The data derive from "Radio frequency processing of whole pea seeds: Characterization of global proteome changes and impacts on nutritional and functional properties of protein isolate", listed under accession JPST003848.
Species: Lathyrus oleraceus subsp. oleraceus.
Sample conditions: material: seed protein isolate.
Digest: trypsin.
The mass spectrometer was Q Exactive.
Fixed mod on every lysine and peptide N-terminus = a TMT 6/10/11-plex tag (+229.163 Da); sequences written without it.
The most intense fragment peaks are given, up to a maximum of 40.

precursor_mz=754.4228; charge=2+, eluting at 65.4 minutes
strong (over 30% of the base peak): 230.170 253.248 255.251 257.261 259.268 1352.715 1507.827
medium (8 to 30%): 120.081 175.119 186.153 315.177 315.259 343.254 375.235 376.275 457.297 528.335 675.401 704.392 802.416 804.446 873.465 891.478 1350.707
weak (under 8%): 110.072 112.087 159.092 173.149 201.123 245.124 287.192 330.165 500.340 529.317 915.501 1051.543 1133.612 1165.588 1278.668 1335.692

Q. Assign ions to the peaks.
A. 112.087 imm(R-NH3); 120.081 imm(F); 175.119 y1+; 230.170 tag ion; 245.124 y2-NH3+; 315.259 a1+; 330.165 internal ESL; 343.254 b1+; 375.235 y3+; 457.297 b2+; 500.340 a3+; 528.335 b3+; 675.401 b4+; 704.392 y6+; 804.446 b5+; 873.465 b6-H2O+; 891.478 b6+; 1051.543 y9+; 1133.612 b8+; 1165.588 y10+; 1507.827 parent+

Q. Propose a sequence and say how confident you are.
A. LNAFESLELSR
Conf.: 0.99
Alternative assignments: nothing close

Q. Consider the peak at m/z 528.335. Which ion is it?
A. At m/z 528.335: b3+, corresponding to the first 3 residues (LNA), charge 1+.

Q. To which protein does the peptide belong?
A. Clathrin heavy chain (KIW84_021066, A0A9D4Y8V1, Pisum sativum), residues 439 to 449 (not unique: other genes encoding it, 2).

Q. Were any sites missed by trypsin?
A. None were missed.

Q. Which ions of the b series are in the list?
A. b1, b2, b3, b4, b5, b6 and b8.